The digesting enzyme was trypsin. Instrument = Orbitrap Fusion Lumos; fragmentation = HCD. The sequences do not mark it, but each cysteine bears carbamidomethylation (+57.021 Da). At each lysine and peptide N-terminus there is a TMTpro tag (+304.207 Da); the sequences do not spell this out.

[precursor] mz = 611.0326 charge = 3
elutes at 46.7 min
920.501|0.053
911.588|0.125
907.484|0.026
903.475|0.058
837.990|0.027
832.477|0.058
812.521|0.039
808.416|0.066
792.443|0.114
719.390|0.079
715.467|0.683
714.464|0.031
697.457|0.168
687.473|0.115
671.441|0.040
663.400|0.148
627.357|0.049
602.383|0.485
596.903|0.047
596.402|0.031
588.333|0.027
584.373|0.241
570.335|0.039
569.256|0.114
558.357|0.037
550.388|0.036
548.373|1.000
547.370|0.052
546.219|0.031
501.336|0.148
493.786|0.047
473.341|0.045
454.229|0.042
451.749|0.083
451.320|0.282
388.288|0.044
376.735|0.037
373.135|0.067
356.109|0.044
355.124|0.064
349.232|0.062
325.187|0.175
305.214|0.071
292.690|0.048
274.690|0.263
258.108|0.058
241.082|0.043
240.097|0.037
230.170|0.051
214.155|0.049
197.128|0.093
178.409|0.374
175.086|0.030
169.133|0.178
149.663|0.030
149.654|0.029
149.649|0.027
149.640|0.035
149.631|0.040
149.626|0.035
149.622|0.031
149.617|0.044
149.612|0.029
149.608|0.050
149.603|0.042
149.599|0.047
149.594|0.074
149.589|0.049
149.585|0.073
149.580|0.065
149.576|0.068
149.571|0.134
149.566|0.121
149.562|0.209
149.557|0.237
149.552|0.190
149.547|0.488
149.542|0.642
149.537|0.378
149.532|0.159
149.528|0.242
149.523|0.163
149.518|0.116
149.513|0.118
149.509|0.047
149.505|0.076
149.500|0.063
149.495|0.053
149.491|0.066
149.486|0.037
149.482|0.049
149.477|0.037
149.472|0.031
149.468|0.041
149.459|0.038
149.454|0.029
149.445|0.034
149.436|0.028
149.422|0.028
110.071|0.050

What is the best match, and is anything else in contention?
PVTLPVQEDPK
Match confidence: high
Also possible: n/a

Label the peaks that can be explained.
548.373: y2, 715.467: b4, 602.383: b3, 451.320: y1, 274.690: y2^2, 584.373: b3-H2O, 325.187: int. PVQ, 697.457: b4-H2O, 663.400: y3, 501.336: b2, 911.588: b6, 687.473: a4, 569.256: int. PVQED, 792.443: y4, 451.749: y5-H2O^2, 305.214: whole tag, 373.135: int. QED, 355.124: int. QED-H2O, 903.475: y5-NH3, 920.501: y5, 473.341: a2, 454.229: int. PVQE, 812.521: b5